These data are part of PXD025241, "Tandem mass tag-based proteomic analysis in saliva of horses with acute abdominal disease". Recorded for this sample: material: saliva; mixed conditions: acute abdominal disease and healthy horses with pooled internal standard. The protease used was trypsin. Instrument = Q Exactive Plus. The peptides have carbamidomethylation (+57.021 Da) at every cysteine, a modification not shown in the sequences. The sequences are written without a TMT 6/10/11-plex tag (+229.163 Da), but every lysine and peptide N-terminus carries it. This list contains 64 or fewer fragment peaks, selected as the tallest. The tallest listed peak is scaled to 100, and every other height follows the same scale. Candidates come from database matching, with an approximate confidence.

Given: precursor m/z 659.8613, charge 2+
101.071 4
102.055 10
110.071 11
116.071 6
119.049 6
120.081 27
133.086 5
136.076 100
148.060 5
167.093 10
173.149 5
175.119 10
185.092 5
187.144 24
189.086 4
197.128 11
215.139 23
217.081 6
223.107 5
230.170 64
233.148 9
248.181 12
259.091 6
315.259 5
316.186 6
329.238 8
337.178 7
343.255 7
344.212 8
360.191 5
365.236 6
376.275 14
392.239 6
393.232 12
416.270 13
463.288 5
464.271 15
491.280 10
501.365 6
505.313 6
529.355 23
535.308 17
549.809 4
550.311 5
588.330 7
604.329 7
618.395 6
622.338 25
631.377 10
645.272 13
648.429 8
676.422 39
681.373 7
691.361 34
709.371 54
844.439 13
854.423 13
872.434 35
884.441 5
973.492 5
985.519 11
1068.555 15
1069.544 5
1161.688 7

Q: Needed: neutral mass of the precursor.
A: 1317.708 Da [(m/z − 1.00728) × 2].

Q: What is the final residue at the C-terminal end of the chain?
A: Threonine, T.

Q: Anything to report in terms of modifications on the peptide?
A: No, nothing to report.

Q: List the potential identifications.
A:
- YAASSYLTLT, probability 99%

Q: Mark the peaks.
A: 102.055 is y1-H2O, 136.076 is immonium Y, 215.139 is y2-H2O, 230.170 is intact tag, 233.148 is y2, 316.186 is y3-H2O, 365.236 is a1, 393.232 is b1, 464.271 is b2, 535.308 is b3, 604.329 is b4-H2O, 622.338 is b4, 681.373 is a5, 691.361 is b5-H2O, 709.371 is b5, 844.439 is a6, 854.423 is b6-H2O, 872.434 is b6, 985.519 is b7, 1068.555 is b8-H2O

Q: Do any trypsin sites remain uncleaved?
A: No.